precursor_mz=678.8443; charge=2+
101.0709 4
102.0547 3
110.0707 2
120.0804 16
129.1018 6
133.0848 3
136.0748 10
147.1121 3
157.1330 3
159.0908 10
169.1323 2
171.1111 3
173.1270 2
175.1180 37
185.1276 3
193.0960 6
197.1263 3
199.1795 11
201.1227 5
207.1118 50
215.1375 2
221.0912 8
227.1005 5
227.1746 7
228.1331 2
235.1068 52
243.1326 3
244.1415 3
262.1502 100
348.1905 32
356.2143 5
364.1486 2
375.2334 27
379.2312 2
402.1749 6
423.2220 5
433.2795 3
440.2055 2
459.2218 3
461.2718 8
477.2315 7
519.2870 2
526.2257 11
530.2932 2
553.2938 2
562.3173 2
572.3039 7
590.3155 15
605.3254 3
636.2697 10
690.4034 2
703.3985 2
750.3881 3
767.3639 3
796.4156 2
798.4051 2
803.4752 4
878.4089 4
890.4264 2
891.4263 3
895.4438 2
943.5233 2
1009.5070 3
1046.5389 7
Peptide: SFLIEIQC(triox)ISR (confidence 90%)
Modified residues: trioxidation on C8
Calculated mass: 1355.6755 Da
Mass error: -1.1 ppm
Explained intensity: 75%
From protein: Caveolin-1 (CAV1, Q03135)
Protein positions: 136-146
Species: Homo sapiens
Order not shown by the fragments: S1-F2
Annotation: {"101.0709": "imm Q", "102.0547": "imm E", "120.0804": "imm F", "173.1270": "internal-IS-CO", "175.1180": "y1", "199.1795": "internal-LI-CO", "201.1227": "internal-IS", "207.1118": "a2", "215.1375": "internal-IE-CO", "227.1746": "internal-LI", "235.1068": "b2", "243.1326": "internal-IE", "244.1415": "y2-H2O", "262.1502": "y2", "348.1905": "b3", "356.2143": "internal-LIE", "375.2334": "y3", "433.2795": "a4", "461.2718": "b4", "526.2257": "y4", "562.3173": "a5", "572.3039": "b5-H2O", "590.3155": "b5", "636.2697": "y5-H2O", "703.3985": "b6", "767.3639": "y6"}

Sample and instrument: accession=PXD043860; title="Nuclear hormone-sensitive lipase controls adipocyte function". The biological source of the sample is Homo sapiens. The protease used was trypsin. MS instrument: Q Exactive. The peak lists were processed by MaxQuant, which moves fragments of known charge to their 1+ m/z.